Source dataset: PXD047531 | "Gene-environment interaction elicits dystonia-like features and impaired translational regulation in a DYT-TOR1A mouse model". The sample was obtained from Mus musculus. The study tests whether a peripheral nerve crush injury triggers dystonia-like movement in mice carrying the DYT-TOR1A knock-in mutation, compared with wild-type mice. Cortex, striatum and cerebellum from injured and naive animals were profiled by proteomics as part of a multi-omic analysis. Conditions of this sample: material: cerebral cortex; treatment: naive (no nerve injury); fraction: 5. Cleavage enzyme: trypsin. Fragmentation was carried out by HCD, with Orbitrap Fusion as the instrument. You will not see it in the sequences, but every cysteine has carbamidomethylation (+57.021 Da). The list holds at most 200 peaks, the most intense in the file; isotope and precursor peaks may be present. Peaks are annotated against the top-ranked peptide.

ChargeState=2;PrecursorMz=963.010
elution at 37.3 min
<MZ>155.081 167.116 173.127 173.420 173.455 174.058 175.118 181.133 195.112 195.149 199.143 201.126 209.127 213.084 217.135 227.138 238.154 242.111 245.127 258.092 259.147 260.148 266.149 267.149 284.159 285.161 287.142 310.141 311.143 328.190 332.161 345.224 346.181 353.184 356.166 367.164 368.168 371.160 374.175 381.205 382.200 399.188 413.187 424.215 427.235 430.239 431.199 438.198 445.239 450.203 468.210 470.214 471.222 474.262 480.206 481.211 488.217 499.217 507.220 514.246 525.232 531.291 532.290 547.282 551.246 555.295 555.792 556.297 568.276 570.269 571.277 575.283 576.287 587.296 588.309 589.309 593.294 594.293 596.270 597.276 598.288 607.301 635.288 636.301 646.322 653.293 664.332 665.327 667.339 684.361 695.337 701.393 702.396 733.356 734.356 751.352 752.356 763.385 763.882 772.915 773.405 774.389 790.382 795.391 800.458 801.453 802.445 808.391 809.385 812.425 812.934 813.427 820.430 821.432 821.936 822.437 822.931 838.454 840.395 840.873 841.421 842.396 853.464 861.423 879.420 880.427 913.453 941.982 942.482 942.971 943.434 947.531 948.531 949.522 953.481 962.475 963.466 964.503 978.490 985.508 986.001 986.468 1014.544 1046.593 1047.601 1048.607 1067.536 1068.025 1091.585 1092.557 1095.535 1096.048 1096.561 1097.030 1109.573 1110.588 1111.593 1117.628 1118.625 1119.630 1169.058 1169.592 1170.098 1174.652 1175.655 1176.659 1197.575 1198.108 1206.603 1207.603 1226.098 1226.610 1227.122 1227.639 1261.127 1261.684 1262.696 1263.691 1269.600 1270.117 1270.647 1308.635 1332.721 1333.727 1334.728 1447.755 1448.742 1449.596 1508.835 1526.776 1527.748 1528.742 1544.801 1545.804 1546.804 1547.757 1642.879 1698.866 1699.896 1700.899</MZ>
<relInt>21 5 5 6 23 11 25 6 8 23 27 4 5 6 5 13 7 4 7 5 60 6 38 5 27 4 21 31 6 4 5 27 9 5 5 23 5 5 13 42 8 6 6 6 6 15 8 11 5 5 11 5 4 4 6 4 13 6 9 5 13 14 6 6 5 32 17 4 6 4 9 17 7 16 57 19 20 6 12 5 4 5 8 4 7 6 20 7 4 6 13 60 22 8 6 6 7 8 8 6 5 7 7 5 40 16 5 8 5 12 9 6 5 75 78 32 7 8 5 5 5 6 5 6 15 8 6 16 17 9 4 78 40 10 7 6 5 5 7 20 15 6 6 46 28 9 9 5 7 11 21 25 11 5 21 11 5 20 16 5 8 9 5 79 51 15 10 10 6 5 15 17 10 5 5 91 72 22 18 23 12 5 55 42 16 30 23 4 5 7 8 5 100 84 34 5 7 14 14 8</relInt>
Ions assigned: y1 +R (175.118), y3 +GL (345.224), y4 +E (474.262), y5 +G (531.291), y6 +G (588.309), y7 +L (701.393), y8 +V (800.458), y9 +F (947.531), y10 +V (1046.593), y11 +A (1117.628), y12 +G (1174.652), y13 +S (1261.684), y14 +A (1332.721), y15 +D (1447.755), y16 +P (1544.801), y16++ (772.915), y17++ +P (821.432), y18 +G (1698.866), b2 +[+26.0157]-LS (227.138), b3 +G (284.159), b6 +PPD (593.294), b7 +A (664.332), b8 +S (751.352), b9 +G (808.391), b10 +A (879.420), b11 +V (978.490), y6-NH3 (571.277), y7-NH3 (684.361), y16-H2O (1526.776), y17-H2O++ (812.425), y18-NH3++ (841.421), b2-H2O (209.127), b3-H2O (266.149), b6-H2O (575.283), b7-H2O (646.322), b8-H2O (733.356), b9-H2O (790.382), b13-H2O (1206.603), a2 (199.143), int GP (155.081), int PP-CO (167.116), int PP (195.112), int SGP (242.111), int PPD (310.141), int PPDAS (468.210), int PDASGA (499.217), int PPDASG (525.232), b3 M+1 (285.161), int PPD M+1 (311.143), y5 M+1 (532.290), b6-H2O M+1 (576.287), y6 M+1 (589.309), b6 M+1 (594.293), y7 M+1 (702.396), b8-H2O M+1 (734.356), y17-H2O++ M+1 (812.934), y17++ M+1 (821.936), y17++ M+2 (822.437), b10 M+1 (880.427), y9 M+1 (948.531), y10 M+1 (1047.601), y10 M+2 (1048.607), y11 M+1 (1118.625), y11 M+2 (1119.630), y12 M+1 (1175.655), y12 M+2 (1176.659), b13-H2O M+1 (1207.603), y13 M+1 (1262.696), y13 M+2 (1263.691), y14 M+1 (1333.727), y14 M+2 (1334.728), y16 M+1 (1545.804), y16 M+2 (1546.804)
Proposed sequence: [+26.0157]-LSGPPDASGAVFVLGGEGLR, uncertain, 60%